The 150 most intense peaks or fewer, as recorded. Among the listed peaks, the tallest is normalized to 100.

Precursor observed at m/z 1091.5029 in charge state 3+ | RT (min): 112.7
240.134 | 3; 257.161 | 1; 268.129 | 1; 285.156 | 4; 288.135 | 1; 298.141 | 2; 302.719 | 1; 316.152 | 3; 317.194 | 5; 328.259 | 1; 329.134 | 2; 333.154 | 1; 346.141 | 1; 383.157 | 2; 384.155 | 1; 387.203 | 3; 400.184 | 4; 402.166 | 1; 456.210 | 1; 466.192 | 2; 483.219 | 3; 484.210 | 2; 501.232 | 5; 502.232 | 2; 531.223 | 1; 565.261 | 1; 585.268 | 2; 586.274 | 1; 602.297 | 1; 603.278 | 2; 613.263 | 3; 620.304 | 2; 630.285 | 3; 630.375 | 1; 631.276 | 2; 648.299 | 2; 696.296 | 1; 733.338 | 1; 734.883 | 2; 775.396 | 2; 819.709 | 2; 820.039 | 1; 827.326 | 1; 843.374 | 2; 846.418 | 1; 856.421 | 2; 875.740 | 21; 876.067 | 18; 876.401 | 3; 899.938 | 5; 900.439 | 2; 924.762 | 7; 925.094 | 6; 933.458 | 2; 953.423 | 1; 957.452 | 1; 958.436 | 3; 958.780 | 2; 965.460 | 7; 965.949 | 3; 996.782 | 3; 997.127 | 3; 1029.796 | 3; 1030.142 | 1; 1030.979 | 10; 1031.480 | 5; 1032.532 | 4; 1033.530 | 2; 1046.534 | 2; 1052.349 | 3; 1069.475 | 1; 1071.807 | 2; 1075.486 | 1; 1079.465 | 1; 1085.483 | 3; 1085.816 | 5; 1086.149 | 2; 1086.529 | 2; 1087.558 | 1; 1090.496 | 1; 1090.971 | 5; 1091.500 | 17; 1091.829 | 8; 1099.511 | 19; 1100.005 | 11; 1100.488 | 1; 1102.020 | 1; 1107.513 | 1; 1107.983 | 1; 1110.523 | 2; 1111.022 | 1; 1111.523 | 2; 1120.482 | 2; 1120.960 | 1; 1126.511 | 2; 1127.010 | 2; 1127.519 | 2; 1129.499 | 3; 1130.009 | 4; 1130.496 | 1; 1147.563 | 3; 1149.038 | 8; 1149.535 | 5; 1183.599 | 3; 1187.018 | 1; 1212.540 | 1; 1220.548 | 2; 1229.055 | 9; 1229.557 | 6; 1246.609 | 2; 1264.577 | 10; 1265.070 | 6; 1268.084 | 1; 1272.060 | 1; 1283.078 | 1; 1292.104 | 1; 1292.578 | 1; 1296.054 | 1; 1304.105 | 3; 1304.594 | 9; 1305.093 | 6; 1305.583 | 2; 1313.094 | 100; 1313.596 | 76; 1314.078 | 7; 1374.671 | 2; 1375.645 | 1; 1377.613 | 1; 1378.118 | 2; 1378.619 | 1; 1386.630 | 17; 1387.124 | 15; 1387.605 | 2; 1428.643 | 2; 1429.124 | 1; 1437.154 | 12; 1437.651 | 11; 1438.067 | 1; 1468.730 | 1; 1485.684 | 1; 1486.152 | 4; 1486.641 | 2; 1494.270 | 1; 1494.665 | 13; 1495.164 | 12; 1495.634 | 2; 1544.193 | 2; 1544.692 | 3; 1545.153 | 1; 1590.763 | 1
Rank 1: ANVDTFPAC[+57.0215]VHMMSNEREHLSSEALEAAR
Probability correct: 99%
Modified residues: carbamidomethylation on C9 | Formula: C135H214N42O47S3 | Precursor mass error: +1.8 ppm | Intensity explained: 72% | Backbone bonds with an ion: 19 of 28 | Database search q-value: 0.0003 | From protein: Large ribosomal subunit protein uL16 (rpl-10L, Q09533) | Protein's organism: Caenorhabditis elegans | Neutral mass: 3271.487 Da | Order taken from the database: A1-N2, N15-E16, R17-E18, S22-E26, A27-R29
Fragment assignments:
257.161	a3
268.129	b3-NH3
285.156	b3
298.141	internal VDT-H2O
316.152	internal VDT
317.194	y3
383.157	b4-NH3
400.184	b4
483.219	b5-H2O
484.210	b5-NH3
501.232	b5
502.232	b5+i
620.304	a6
630.285	b6-H2O
631.276	b6-NH3
648.299	b6
696.296	internal PAC[+57.0215]VHM
734.883	y13^2
846.418	y8
856.421	y15^2
899.938	y16^2
900.439	y16^2+i
933.458	y9
965.460	y17^2
996.782	y26^3
1030.979	y18^2
1031.480	y18^2+i
1046.534	y10
1075.486	b10
1085.483	precursor-H2O^3
1085.816	precursor-H2O^3+i
1086.149	precursor-H2O^3+2i
1091.500	precursor^3
1091.829	precursor^3+i
1099.511	y19^2
1100.005	y19^2+i
1149.038	y20^2
1149.535	y20^2+i
1183.599	y11
1212.540	b11
1220.548	y21-NH3^2
1229.055	y21^2
1229.557	y21^2+i
1264.577	y22^2
1265.070	y22^2+i
1304.105	y23-H2O^2
1304.594	y23-NH3^2
1305.093	y23-NH3^2+i
1305.583	y23-NH3^2+2i
1313.094	y23^2
1313.596	y23^2+i
1377.613	y24-H2O^2
1378.118	y24-NH3^2
1378.619	y24-NH3^2+i
1386.630	y24^2
1387.124	y24^2+i
1428.643	y25-NH3^2
1437.154	y25^2
1437.651	y25^2+i
1468.730	y13
1485.684	y26-H2O^2
1486.152	y26-NH3^2
1494.665	y26^2
1495.164	y26^2+i
1544.193	y27^2
1544.692	y27^2+i

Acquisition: The study's record names Caenorhabditis elegans and Homo sapiens. Protein digestion was performed with trypsin. Acquisition details: instrument Q Exactive HF, fragmentation HCD.